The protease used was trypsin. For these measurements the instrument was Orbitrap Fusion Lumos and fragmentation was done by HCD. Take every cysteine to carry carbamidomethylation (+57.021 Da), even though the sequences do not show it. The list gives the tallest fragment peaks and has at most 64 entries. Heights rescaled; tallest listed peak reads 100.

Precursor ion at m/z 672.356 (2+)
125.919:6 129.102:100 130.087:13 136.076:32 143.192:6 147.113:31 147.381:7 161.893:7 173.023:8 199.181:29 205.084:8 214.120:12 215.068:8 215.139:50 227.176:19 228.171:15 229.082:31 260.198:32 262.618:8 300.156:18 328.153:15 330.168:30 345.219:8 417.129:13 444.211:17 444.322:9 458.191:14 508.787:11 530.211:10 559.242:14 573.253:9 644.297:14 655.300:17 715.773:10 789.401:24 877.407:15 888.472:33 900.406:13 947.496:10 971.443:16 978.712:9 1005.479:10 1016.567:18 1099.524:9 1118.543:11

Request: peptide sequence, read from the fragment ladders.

From precursor m/z 672.356 and charge 2+, the neutral mass comes to 1342.697 Da.

y ladder, starting at 19.018 for water plus a proton, read from the C-terminus:
y1 147.113: +128.095 = K
y2 260.198: +113.085 = L/I
y4 444.322: +184.124 = a gap consistent with A + L/I
y? 789.401: +345.079 = an unread stretch
y? 888.472: +99.071 = V
y? 1016.567: +128.095 = K
From: last y ion; to: whole peptide (MH+); difference: 327.14 = an unread stretch

Reading the b ions from the N-terminus, with a proton (1.007) as the start:
b2 229.082: +228.075 = a gap consistent with M + P, or N + N
b3 328.153: +99.071 = V
b? 900.406: +572.253 = an unread stretch
b? 971.443: +71.037 = A
Subtract the last b ion from the whole peptide (MH+, less water): 354.25 = an unread stretch

Joining the ladders at b 971.443 and y 260.198: 113.07 = L/I

That gives [228.075 Da]VKV[345.079 Da]ALLK; these steps do not settle the rest. Each L may be isoleucine.

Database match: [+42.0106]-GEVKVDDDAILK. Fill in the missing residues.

[+42.0106]-GE weighs 228.075, for the gap of 228.075.
DDD weighs 345.081, for the gap of 345.079.
Peptide mass: 1342.698 Da (calculated).

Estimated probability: 0.99
Peak labels:
* 129.102 = y1-H2O
* 130.087 = y1-NH3
* 147.113 = y1
* 229.082 = b2
* 260.198 = y2
* 300.156 = a3
* 328.153 = b3
* 417.129 = internal DDDA
* 444.322 = y4
* 508.787 = y9++
* 789.401 = y7
* 888.472 = y8
* 900.406 = b8
* 971.443 = b9
* 1016.567 = y9